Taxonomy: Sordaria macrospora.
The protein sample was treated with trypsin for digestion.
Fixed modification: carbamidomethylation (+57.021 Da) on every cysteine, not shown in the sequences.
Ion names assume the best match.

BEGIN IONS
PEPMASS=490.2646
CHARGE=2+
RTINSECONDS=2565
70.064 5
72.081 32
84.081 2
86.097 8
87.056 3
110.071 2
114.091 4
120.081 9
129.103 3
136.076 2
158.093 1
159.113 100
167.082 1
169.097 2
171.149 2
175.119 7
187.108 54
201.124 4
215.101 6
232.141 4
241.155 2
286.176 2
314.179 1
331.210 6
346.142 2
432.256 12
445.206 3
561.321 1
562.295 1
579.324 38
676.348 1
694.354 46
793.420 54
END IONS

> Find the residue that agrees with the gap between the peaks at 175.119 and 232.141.
With a residue mass of 57.021, glycine (G) matches the gap of 57.022.

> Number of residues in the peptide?
The peptide has 9 residues.

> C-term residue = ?
Arginine, R.

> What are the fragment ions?
72.081 is imm(V); 120.081 is imm(F); 158.093 is y1-NH3; 159.113 is a2; 169.097 is b2-H2O; 175.119 is y1; 187.108 is b2; 201.124 is TV internal; 215.101 is VD internal; 232.141 is y2; 286.176 is b3; 314.179 is y3-NH3; 331.210 is y3; 432.256 is y4; 562.295 is y5-NH3; 579.324 is y5; 694.354 is y6; 793.420 is y7

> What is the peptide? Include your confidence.
SVVDFTVGR [very strong]